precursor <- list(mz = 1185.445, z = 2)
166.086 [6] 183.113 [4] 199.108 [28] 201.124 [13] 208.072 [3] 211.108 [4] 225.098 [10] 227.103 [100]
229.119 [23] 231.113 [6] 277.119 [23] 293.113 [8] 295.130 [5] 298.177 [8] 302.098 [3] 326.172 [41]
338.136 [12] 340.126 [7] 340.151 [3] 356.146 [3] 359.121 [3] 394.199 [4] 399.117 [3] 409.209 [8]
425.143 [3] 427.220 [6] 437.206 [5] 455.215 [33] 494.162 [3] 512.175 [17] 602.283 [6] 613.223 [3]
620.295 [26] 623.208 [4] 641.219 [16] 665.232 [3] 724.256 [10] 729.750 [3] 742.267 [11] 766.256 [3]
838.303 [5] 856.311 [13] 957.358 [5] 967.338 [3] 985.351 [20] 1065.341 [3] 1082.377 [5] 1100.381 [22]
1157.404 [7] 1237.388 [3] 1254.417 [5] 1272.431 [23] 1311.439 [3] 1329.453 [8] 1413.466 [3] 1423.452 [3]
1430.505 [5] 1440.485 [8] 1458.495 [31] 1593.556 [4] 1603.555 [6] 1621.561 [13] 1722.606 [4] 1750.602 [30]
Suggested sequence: SHDGDETNEDGDGEYEPEVEF, 99%
Modifications: none | Calculated monoisotopic mass: 2368.8728 Da | Source protein: Nuclear Pore complex Protein (npp-9, Q86G90) | Order not fixed by the main ion series: S1-H2, G4-D5, P17-E18
Fragment matches:
y1 166.086
y2 295.130
y3 394.199
y5 620.295
b2 225.098
b3 340.126
b5 512.175
b6 641.219
b7 742.267
b8 856.311
b9 985.351
b10 1100.381
b11 1157.404
b12 1272.431
b13 1329.453
b13^2 665.232
b14 1458.495
b14^2 729.750
b15 1621.561
b16 1750.602
y2-H2O 277.119
y5-H2O 602.283
b5-H2O 494.162
b6-H2O 623.208
b7-H2O 724.256
b8-H2O 838.303
b9-H2O 967.338
b10-H2O 1082.377
b12-H2O 1254.417
b13-H2O 1311.439
b14-H2O 1440.485
b15-H2O 1603.555
a6 613.223
a9 957.358
a14 1430.505
a15 1593.556
a16 1722.606
int. EP-CO 199.108
int. EV-CO 201.124
int. EV-H2O 211.108
int. EP 227.103
int. EV 229.119
int. EY 293.113
int. GDE 302.098
int. PEV 326.172
int. EPE-H2O 338.136
int. EPE 356.146
int. NED 359.121
int. HDGD 425.143
int. EPEV 455.215

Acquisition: This one is from Caenorhabditis elegans. Digestion protease: chymotrypsin.